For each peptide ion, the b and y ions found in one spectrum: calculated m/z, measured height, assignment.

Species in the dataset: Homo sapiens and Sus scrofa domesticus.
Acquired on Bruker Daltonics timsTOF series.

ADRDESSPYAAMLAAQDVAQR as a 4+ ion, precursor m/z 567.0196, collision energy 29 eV
374.215 85 y3
458.199 41 b4
473.283 56 y4
486.267 80 y9++
511.215 51 b9++
546.733 64 b10++
582.252 78 b11++
587.242 23 b5
588.310 100 y5
674.274 48 b6
704.314 74 b13++
716.369 44 y6
761.306 27 b7
787.406 42 y7
858.443 43 y8
971.527 50 y9
1021.422 19 b9
1163.496 9 b11
1244.642 33 y12
1294.537 46 b12
1478.658 52 b14

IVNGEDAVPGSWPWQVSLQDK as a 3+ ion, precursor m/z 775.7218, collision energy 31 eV
550.790 63 y9++
689.383 77 y6
764.383 79 y13++
798.399 77 b8
817.441 89 y7
1003.521 39 y8
1039.505 61 b11
1100.573 100 y9
1225.585 32 b12

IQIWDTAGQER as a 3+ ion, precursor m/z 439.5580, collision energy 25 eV
242.150 50 b2
355.234 30 b3
432.220 52 y3
489.242 100 y4
541.313 24 b4
560.279 58 y5
602.291 45 y10++
656.340 28 b5
661.326 49 y6
757.388 40 b6
776.353 37 y7
962.433 18 y8

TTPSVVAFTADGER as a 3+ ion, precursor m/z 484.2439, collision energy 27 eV
361.183 65 y3
476.210 81 y4
547.247 100 y5
576.288 75 y11++
585.324 84 b6
648.295 78 y6
656.361 91 b7
795.363 72 y7
866.400 13 y8
1151.569 57 y11

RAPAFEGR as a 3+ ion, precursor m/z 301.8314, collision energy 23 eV
228.146 23 b2
232.140 44 y2
325.198 15 b3
361.183 100 y3
396.235 63 b4
508.251 44 y4
543.304 19 b5
579.289 25 y5

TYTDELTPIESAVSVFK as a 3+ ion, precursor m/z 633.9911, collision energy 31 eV
294.181 43 y2
366.166 90 b3
369.213 100 y7++
393.250 57 y3
480.282 60 y4
481.193 65 b4
538.803 97 y10++
579.350 47 y5
589.327 34 y11++
610.235 55 b5
650.387 72 y6
723.320 20 b6
737.419 66 y7
824.367 63 b7
866.462 61 y8
921.420 49 b8
979.546 44 y9
1076.599 38 y10

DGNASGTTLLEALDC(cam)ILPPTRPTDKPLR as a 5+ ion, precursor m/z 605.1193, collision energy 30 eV
358.136 27 b4
445.168 36 b5
491.793 37 y8++
513.351 37 y4
590.844 51 y10++
603.237 32 b7
639.370 100 y11++
695.912 37 y12++
704.285 28 b8
752.454 52 y13++
826.478 12 y7
832.469 60 y14++
889.983 24 y15++
946.525 19 y16++
1130.532 24 b12
1277.732 26 y11

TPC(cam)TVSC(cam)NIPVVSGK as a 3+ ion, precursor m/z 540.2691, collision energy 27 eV
291.166 44 y3
293.682 85 y6++
359.138 34 b3
390.235 26 y4
460.186 23 b4
487.260 36 y9++
489.303 30 y5
559.254 30 b5
586.356 100 y6
646.286 36 b6
699.440 31 y7
806.317 49 b7
813.483 35 y8
920.360 39 b8

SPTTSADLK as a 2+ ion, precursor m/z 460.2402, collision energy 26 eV
387.187 59 b4
446.261 53 y4
474.219 82 b5
533.293 82 y5
634.341 90 y6
735.388 100 y7
832.441 60 y8

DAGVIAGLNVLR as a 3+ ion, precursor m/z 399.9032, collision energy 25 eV
244.093 4 b3
288.203 24 y2
343.161 47 b4
387.271 15 y3
428.274 4 y8++
456.245 26 b5
501.314 100 y4
527.282 23 b6
584.304 38 b7
614.398 20 y5
671.420 30 y6
742.457 30 y7
855.541 24 y8

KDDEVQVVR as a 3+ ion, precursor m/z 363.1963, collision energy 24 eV
244.129 64 b2
274.187 70 y2
359.156 68 b3
373.256 54 y3
488.199 63 b4
501.314 100 y4
587.267 30 b5
715.326 43 b6